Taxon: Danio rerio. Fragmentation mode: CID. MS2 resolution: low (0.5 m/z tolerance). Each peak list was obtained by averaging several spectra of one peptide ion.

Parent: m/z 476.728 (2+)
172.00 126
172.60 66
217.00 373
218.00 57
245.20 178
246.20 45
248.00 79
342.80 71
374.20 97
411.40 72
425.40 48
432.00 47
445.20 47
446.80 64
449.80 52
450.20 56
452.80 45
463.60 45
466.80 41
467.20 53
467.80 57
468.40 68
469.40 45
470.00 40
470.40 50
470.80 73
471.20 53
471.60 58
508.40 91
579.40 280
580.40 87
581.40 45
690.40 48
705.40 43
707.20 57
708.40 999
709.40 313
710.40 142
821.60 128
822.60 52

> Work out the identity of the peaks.
y4 = 508.40 | y5 = 579.40 | y6 = 708.40 | y7 = 821.60 | y7^2 = 411.40 | b2 = 245.20 | b3 = 374.20 | b4 = 445.20 | b6 = 705.40 | y6-H2O = 690.40 | a2 = 217.00 | precursor-H2O^2 = 467.80 | y5+i = 580.40 | y6+i = 709.40 | y7+i = 822.60

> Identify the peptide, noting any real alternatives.
MLEAMETK [very strong]